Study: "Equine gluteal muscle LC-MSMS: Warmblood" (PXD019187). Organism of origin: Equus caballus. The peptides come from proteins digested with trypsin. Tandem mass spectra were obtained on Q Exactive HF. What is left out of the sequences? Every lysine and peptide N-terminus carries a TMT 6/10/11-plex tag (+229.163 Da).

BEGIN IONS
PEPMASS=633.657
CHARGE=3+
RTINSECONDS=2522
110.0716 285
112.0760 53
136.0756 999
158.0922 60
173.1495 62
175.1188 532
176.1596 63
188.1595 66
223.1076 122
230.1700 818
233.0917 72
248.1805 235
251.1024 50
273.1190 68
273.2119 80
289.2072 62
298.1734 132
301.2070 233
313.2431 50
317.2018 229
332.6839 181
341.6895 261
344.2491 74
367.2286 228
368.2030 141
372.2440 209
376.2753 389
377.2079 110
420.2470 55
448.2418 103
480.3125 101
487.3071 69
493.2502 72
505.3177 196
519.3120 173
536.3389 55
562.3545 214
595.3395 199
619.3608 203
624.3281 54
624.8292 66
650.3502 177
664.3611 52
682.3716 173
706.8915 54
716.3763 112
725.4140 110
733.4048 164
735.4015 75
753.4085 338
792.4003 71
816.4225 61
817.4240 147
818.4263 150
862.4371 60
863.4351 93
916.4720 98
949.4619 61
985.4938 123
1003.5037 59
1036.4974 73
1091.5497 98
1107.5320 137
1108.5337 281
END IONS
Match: HIDSAYSYNNEK [very high]
Chemical formula: C78[13C]8H129N19[15N]2O27 | Monoisotopic mass: 1897.9576 Da | Cleavages seen: 11 of 11 | Neutral mass: 1897.949 Da | Stretches of unproven order: none
Peak labels:
immonium H	110.0716
immonium Y	136.0756
internal-YS-CO	223.1076
tag ion	230.1700
internal-YS-H2O	233.0917
internal-YS	251.1024
b3^2+	298.1734
b4-H2O^2+	332.6839
b4^2+	341.6895
b1	367.2286
b5-H2O^2+	368.2030
y1	376.2753
b5^2+	377.2079
b2	480.3125
y2-H2O	487.3071
b7-H2O^2+	493.2502
y2	505.3177
b3	595.3395
y3	619.3608
b4-H2O	664.3611
b4	682.3716
y4-NH3	716.3763
a5	725.4140
y4	733.4048
b5-H2O	735.4015
b5	753.4085
b6	916.4720
b7-H2O	985.4938
b7	1003.5037